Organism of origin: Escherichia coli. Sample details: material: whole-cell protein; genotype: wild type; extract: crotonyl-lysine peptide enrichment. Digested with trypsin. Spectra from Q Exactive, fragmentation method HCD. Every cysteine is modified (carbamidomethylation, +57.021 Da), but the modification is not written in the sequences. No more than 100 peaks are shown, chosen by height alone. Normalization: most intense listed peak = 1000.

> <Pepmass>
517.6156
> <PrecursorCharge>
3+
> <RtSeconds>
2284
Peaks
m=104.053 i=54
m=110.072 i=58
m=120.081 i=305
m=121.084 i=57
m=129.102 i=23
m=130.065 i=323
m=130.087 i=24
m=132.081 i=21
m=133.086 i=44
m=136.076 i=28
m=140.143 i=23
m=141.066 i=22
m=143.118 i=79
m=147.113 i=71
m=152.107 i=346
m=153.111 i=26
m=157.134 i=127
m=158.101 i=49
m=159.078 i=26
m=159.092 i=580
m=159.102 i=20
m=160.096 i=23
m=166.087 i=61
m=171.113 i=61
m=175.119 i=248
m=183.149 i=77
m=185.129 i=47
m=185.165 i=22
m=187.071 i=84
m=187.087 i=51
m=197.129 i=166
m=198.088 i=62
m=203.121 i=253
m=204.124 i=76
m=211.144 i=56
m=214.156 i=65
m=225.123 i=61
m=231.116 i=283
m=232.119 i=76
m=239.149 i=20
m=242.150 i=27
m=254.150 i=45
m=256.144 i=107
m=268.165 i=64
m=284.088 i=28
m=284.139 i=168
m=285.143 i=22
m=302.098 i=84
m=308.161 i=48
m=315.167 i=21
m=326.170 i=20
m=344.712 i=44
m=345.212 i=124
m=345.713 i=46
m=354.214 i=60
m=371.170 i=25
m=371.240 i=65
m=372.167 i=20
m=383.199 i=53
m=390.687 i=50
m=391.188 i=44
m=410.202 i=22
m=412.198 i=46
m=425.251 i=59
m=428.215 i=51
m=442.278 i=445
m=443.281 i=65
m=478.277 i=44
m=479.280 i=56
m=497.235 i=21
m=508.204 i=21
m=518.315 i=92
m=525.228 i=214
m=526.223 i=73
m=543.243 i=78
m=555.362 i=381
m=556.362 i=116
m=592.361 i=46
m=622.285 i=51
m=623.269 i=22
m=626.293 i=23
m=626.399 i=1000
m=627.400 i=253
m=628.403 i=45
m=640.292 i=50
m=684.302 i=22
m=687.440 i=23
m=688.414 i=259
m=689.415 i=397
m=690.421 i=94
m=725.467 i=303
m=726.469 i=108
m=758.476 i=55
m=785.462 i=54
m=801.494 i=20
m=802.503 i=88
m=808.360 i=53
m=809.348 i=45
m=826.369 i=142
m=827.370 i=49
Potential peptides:
1) QLGEDPWVAIAK[Crotonyl]R - firm
Modified residues: crotonylation on K12; Calculated monoisotopic mass: 1549.8253 Da; Precursor mass error: -0.2 ppm; Matched intensity: 54%; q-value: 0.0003
Peak identities:
143.118	internal-LG-CO
157.134	internal-AI-CO
159.078	internal-GE-CO
159.092	imm W
160.096	imm W isotope
171.113	internal-LG
175.119	y1
185.129	internal-AI
187.071	internal-GE
214.156	a2
225.123	b2-NH3
242.150	b2
256.144	internal-PW-CO
268.165	internal-AK[Crotonyl]
284.088	internal-GED-H2O
284.139	internal-PW
285.143	internal-PW isotope
302.098	internal-GED
354.214	y2-NH3
371.240	y2
410.202	b4-H2O
425.251	y3-NH3
428.215	b4
442.278	y3
443.281	y3 isotope
525.228	b5-H2O
543.243	b5
555.362	y4
556.362	y4 isotope
622.285	b6-H2O
623.269	b6-NH3
626.399	y5
627.400	y5 isotope
628.403	y5 2nd isotope
640.292	b6
725.467	y6
726.469	y6 isotope
808.360	b7-H2O
809.348	b7-NH3
826.369	b7
827.370	b7 isotope